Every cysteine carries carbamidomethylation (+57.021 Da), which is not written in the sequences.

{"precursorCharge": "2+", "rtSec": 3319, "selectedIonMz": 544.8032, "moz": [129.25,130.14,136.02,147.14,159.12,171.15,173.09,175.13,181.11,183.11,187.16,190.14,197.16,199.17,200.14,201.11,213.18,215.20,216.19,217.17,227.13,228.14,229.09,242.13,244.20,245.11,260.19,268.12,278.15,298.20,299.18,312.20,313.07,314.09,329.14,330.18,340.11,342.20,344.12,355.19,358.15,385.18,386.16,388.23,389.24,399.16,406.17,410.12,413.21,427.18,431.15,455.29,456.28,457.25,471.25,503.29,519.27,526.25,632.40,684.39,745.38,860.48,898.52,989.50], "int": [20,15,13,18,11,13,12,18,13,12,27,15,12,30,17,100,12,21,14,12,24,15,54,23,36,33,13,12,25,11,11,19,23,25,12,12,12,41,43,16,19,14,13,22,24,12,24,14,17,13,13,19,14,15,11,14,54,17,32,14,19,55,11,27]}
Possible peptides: {"VEDLILQMK": "99%"}
Modified residues: none
Monoisotopic mass: 1087.5947 Da
Precursor error: -2.6 ppm
Observed mass: 1087.592 Da
Cleavage: one end was not made by the enzyme
Fragment assignments:
y1	147.14
y2	278.15
y3	406.17
y4	519.27
y5	632.40
y6	745.38
y7	860.48
y8	989.50
b2	229.09
b3	344.12
b4	457.25
y3-H2O	388.23
a2	201.11
y4++ or y2-H2O	260.19

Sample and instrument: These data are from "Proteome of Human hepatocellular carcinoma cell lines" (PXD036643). Taxonomy: Homo sapiens. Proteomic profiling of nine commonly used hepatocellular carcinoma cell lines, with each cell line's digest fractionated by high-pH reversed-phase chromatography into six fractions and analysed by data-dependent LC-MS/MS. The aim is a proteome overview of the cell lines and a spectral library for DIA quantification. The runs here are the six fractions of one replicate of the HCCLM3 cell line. The sample: run type: fraction series; strain: HCCLM3; material: cultured cells; health: hepatocellular carcinoma; medium: DMEM with 10% fetal bovine serum; extract: whole-cell lysate tryptic peptides, high-pH reversed-phase fractionated; fraction: 4. The peptides come from proteins digested with trypsin. Note that the data were acquired on Q Exactive HF with HCD fragmentation. The fragment scans are low resolution (about ±0.5 m/z).